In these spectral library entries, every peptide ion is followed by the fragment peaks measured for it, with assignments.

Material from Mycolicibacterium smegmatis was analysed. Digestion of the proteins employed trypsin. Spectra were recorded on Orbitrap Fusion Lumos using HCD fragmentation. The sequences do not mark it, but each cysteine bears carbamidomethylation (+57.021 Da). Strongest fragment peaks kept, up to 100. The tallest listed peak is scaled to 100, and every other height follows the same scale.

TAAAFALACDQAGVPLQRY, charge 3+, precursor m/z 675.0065
#1 [173.091,32.9%] "b2"
#2 [183.148,9.9%]
#3 [186.593,4.2%]
#4 [187.107,5.0%]
#5 [199.180,4.9%]
#6 [232.075,7.8%] "int. AC"
#7 [244.091,9.1%] "int. DQ"
#8 [244.128,33.8%] "b3"
#9 [286.156,5.4%]
#10 [290.149,7.0%] "int. AAF"
#11 [297.154,6.2%] "b4-H2O"
#12 [315.165,20.7%] "b4"
#13 [338.181,16.7%] "y2"
#14 [338.691,100.0%] "y5^2+"
#15 [347.100,11.7%] "int. ACD"
#16 [373.187,10.6%]
#17 [404.123,15.0%] "int. CDQ"
#18 [444.221,12.3%] "b5-H2O"
#19 [462.233,12.3%] "b5"
#20 [466.239,32.8%] "y3"
#21 [474.268,10.3%]
#22 [475.159,13.6%] "int. ACDQ"
#23 [513.312,15.7%]
#24 [515.259,32.4%] "b6-H2O"
#25 [533.270,15.6%] "b6"
#26 [546.196,13.5%]
#27 [579.322,23.2%] "y4"
#28 [628.344,23.5%] "b7-H2O"
#29 [659.348,22.6%] "y5-NH3"
#30 [775.446,14.4%] "y6"
#31 [832.467,92.2%] "y7"
#32 [836.365,10.8%]
#33 [837.905,6.4%]
#34 [877.412,6.4%] "b9"
#35 [903.501,36.9%] "y8"
#36 [935.431,14.6%]
#37 [979.558,7.7%]
#38 [1031.560,9.6%] "y9"
#39 [1034.499,7.1%]
#40 [1146.583,9.0%] "y10"
#41 [1248.553,7.5%] "b13"
#42 [1490.387,6.1%]
Estimated probability: 0.99